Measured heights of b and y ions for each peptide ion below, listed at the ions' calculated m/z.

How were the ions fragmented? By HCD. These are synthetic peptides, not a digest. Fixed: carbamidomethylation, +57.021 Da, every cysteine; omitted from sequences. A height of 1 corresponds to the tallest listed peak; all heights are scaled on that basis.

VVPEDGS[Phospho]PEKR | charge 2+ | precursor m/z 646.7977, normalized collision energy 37
Mz=175.119 | h=0.720 | assignment=y1
Mz=199.144 | h=0.290 | assignment=b2
Mz=303.214 | h=0.510 | assignment=y2
Mz=529.309 | h=1.000 | assignment=y4
Mz=547.729 | h=0.790 | assignment=y9^2
Mz=753.329 | h=0.220 | assignment=y6
Mz=868.356 | h=0.240 | assignment=y7
Mz=1094.451 | h=0.260 | assignment=y9

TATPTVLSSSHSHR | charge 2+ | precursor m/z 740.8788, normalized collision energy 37
Mz=173.092 | h=0.560 | assignment=b2
Mz=175.119 | h=0.290 | assignment=y1
Mz=274.140 | h=0.110 | assignment=b3
Mz=312.178 | h=0.080 | assignment=y2
Mz=399.210 | h=0.160 | assignment=y3
Mz=455.728 | h=0.090 | assignment=y8^2
Mz=505.262 | h=0.070 | assignment=y9^2
Mz=536.269 | h=0.170 | assignment=y4
Mz=604.313 | h=0.260 | assignment=y11^2
Mz=623.301 | h=0.110 | assignment=y5
Mz=710.333 | h=0.370 | assignment=y6
Mz=797.365 | h=1.000 | assignment=y7
Mz=910.449 | h=0.930 | assignment=y8
Mz=1009.517 | h=0.340 | assignment=y9
Mz=1110.565 | h=0.340 | assignment=y10
Mz=1207.618 | h=0.650 | assignment=y11

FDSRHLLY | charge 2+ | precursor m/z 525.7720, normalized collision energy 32
Mz=182.081 | h=0.419 | assignment=y1
Mz=263.103 | h=0.086 | assignment=b2
Mz=295.165 | h=0.290 | assignment=y2
Mz=322.151 | h=0.269 | assignment=b5^2
Mz=378.693 | h=0.753 | assignment=b6^2
Mz=394.724 | h=0.086 | assignment=y6^2
Mz=435.235 | h=0.290 | assignment=b7^2
Mz=452.238 | h=0.032 | assignment=y7^2
Mz=506.236 | h=0.204 | assignment=b4
Mz=643.295 | h=1.000 | assignment=b5
Mz=701.409 | h=0.032 | assignment=y5
Mz=756.379 | h=0.764 | assignment=b6
Mz=788.441 | h=0.204 | assignment=y6
Mz=869.463 | h=0.108 | assignment=b7
Mz=903.468 | h=0.226 | assignment=y7

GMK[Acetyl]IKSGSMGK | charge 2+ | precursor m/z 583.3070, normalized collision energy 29
Mz=147.113 | h=0.170 | assignment=y1
Mz=189.069 | h=0.090 | assignment=b2
Mz=204.134 | h=0.340 | assignment=y2
Mz=335.175 | h=0.080 | assignment=y3
Mz=359.175 | h=1.000 | assignment=b3
Mz=422.207 | h=0.040 | assignment=y4
Mz=472.259 | h=0.150 | assignment=b4
Mz=479.228 | h=0.100 | assignment=y5
Mz=489.276 | h=0.770 | assignment=y9^2
Mz=554.796 | h=0.160 | assignment=y10^2
Mz=566.260 | h=0.430 | assignment=y6
Mz=687.386 | h=0.070 | assignment=b6
Mz=694.355 | h=0.650 | assignment=y7
Mz=744.407 | h=0.010 | assignment=b7
Mz=807.439 | h=0.640 | assignment=y8
Mz=831.439 | h=0.070 | assignment=b8
Mz=962.480 | h=0.070 | assignment=b9
Mz=977.545 | h=0.270 | assignment=y9
Mz=1019.501 | h=0.060 | assignment=b10

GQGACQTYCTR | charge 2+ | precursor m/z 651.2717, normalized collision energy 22
Mz=175.119 | h=0.110 | assignment=y1
Mz=186.087 | h=0.520 | assignment=b2
Mz=243.109 | h=0.270 | assignment=b3
Mz=276.167 | h=0.130 | assignment=y2
Mz=314.146 | h=0.330 | assignment=b4
Mz=436.197 | h=0.380 | assignment=y3
Mz=474.177 | h=0.110 | assignment=b5
Mz=494.702 | h=0.220 | assignment=y7^2
Mz=530.221 | h=0.070 | assignment=y8^2
Mz=558.732 | h=0.470 | assignment=y9^2
Mz=599.261 | h=0.370 | assignment=y4
Mz=602.235 | h=0.080 | assignment=b6
Mz=622.761 | h=0.080 | assignment=y10^2
Mz=700.308 | h=0.490 | assignment=y5
Mz=703.283 | h=0.080 | assignment=b7
Mz=828.367 | h=0.400 | assignment=y6
Mz=866.346 | h=0.070 | assignment=b8
Mz=988.398 | h=0.790 | assignment=y7
Mz=1026.377 | h=0.050 | assignment=b9
Mz=1059.435 | h=0.180 | assignment=y8
Mz=1116.456 | h=1.000 | assignment=y9
Mz=1127.424 | h=0.050 | assignment=b10

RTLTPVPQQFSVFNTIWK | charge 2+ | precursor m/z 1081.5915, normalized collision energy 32
Mz=147.113 | h=0.122 | assignment=y1
Mz=333.192 | h=0.898 | assignment=y2
Mz=371.240 | h=0.041 | assignment=b3
Mz=446.276 | h=0.122 | assignment=y3
Mz=472.288 | h=0.184 | assignment=b4
Mz=511.293 | h=0.041 | assignment=b9^2
Mz=547.324 | h=0.102 | assignment=y4
Mz=584.827 | h=0.061 | assignment=b10^2
Mz=628.343 | h=0.061 | assignment=b11^2
Mz=661.367 | h=0.082 | assignment=y5
Mz=668.409 | h=1.000 | assignment=b6
Mz=677.878 | h=0.041 | assignment=b12^2
Mz=751.412 | h=0.082 | assignment=b13^2
Mz=808.435 | h=0.122 | assignment=y6
Mz=858.957 | h=0.184 | assignment=b15^2
Mz=893.520 | h=0.143 | assignment=b8
Mz=994.536 | h=0.041 | assignment=y8
Mz=1008.539 | h=0.041 | assignment=b17^2
Mz=1021.579 | h=0.143 | assignment=b9
Mz=1168.647 | h=0.122 | assignment=b10
Mz=1255.679 | h=0.082 | assignment=b11
Mz=1354.748 | h=0.224 | assignment=b12
Mz=1494.774 | h=0.102 | assignment=y12
Mz=1501.816 | h=0.122 | assignment=b13
Mz=1615.859 | h=0.061 | assignment=b14
Mz=1716.907 | h=0.102 | assignment=b15
Mz=1829.991 | h=0.224 | assignment=b16

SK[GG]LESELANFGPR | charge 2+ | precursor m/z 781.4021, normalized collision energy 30
Mz=175.119 | h=0.030 | assignment=y1
Mz=272.172 | h=0.050 | assignment=y2
Mz=329.193 | h=0.150 | assignment=y3
Mz=330.177 | h=0.320 | assignment=b2
Mz=331.174 | h=0.030 | assignment=y6^2
Mz=443.261 | h=0.310 | assignment=b3
Mz=476.262 | h=0.090 | assignment=y4
Mz=572.304 | h=0.120 | assignment=b4
Mz=590.305 | h=0.160 | assignment=y5
Mz=659.336 | h=0.030 | assignment=b5
Mz=661.342 | h=0.270 | assignment=y6
Mz=737.886 | h=0.050 | assignment=y12^2
Mz=774.426 | h=0.280 | assignment=y7
Mz=788.378 | h=0.040 | assignment=b6
Mz=901.463 | h=0.040 | assignment=b7
Mz=903.468 | h=0.210 | assignment=y8
Mz=972.500 | h=0.050 | assignment=b8
Mz=990.500 | h=0.650 | assignment=y9
Mz=1086.543 | h=0.010 | assignment=b9
Mz=1119.543 | h=0.800 | assignment=y10
Mz=1232.627 | h=1.000 | assignment=y11
Mz=1233.611 | h=0.440 | assignment=b10
Mz=1290.632 | h=0.010 | assignment=b11

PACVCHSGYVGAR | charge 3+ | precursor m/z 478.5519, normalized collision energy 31
Mz=169.097 | h=0.320 | assignment=b2
Mz=175.119 | h=0.170 | assignment=y1
Mz=246.156 | h=0.020 | assignment=y2
Mz=303.178 | h=0.210 | assignment=y3
Mz=329.128 | h=0.200 | assignment=b3
Mz=363.147 | h=0.200 | assignment=b6^2
Mz=402.246 | h=0.230 | assignment=y4
Mz=406.663 | h=0.110 | assignment=b7^2
Mz=423.714 | h=0.190 | assignment=y8^2
Mz=428.196 | h=0.070 | assignment=b4
Mz=435.173 | h=0.060 | assignment=b8^2
Mz=503.730 | h=0.310 | assignment=y9^2
Mz=516.705 | h=0.030 | assignment=b9^2
Mz=553.264 | h=0.180 | assignment=y10^2
Mz=565.309 | h=0.130 | assignment=y5
Mz=588.227 | h=0.090 | assignment=b5
Mz=622.331 | h=0.640 | assignment=y6
Mz=633.279 | h=0.690 | assignment=y11^2
Mz=668.798 | h=1.000 | assignment=y12^2
Mz=709.363 | h=0.930 | assignment=y7
Mz=725.286 | h=0.020 | assignment=b6
Mz=846.422 | h=0.330 | assignment=y8
Mz=1006.452 | h=0.320 | assignment=y9
Mz=1105.521 | h=0.080 | assignment=y10

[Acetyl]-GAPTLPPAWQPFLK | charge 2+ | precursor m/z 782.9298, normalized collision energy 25
Mz=147.113 | h=0.020 | assignment=y1
Mz=268.129 | h=0.020 | assignment=b3
Mz=369.177 | h=0.180 | assignment=b4
Mz=482.261 | h=0.040 | assignment=b5
Mz=493.777 | h=0.010 | assignment=y8^2
Mz=504.318 | h=0.070 | assignment=y4
Mz=542.303 | h=0.380 | assignment=y9^2
Mz=598.845 | h=0.020 | assignment=y10^2
Mz=632.377 | h=0.010 | assignment=y5
Mz=697.895 | h=0.110 | assignment=y12^2
Mz=986.546 | h=0.060 | assignment=y8
Mz=1083.599 | h=1.000 | assignment=y9
Mz=1196.683 | h=0.020 | assignment=y10
Mz=1297.730 | h=0.010 | assignment=y11